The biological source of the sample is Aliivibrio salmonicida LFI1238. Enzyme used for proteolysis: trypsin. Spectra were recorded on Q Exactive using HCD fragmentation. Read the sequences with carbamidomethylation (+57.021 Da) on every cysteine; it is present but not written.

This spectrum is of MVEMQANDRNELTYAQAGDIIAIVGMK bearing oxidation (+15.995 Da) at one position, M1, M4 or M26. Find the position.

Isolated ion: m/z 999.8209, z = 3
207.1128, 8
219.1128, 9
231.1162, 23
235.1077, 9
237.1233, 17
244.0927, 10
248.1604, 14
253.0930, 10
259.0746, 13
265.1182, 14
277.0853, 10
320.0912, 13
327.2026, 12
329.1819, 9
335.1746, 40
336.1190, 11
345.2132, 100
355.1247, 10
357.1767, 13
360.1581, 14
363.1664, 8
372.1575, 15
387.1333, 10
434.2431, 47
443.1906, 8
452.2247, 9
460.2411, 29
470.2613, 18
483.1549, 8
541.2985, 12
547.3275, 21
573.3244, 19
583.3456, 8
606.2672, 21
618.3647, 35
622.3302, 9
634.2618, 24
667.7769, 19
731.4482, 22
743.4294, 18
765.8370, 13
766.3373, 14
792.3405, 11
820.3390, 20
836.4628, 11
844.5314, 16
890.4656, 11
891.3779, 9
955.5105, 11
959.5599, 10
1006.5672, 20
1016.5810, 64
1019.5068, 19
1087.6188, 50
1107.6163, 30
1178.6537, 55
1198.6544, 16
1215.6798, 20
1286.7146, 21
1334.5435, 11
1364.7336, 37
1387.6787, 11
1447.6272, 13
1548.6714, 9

M4 fits b2 at 231.1162 and b3 at 360.1581; the alternative, M1, fails to. The signal assigned to y4 at 434.2431, y10 at 1016.5810 and y11 at 1087.6188 is compatible with M4 and not with M26. The answer is M4, corresponding to MVEM[+15.9949]QANDRNELTYAQAGDIIAIVGMK.

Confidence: confident
Assignments: [(207.1128, "internal YA-CO"), (231.1162, "b2"), (235.1077, "internal YA"), (237.1233, "internal TY-CO"), (244.0927, "internal NE"), (259.0746, "internal EM[+15.9949]-H2O"), (265.1182, "internal TY"), (277.0853, "internal EM[+15.9949]"), (335.1746, "y3"), (357.1767, "internal NEL"), (360.1581, "b3"), (363.1664, "internal YAQ"), (434.2431, "y4"), (547.3275, "y5"), (618.3647, "y6"), (667.7769, "b11^2"), (731.4482, "y7"), (765.8370, "b13-H2O^2"), (766.3373, "b13-H2O^2 13C"), (792.3405, "a7"), (820.3390, "b7"), (844.5314, "y8"), (959.5599, "y9"), (1016.5810, "y10"), (1087.6188, "y11"), (1198.6544, "y12-NH3"), (1215.6798, "y12"), (1286.7146, "y13"), (1334.5435, "b11"), (1447.6272, "b12"), (1548.6714, "b13")]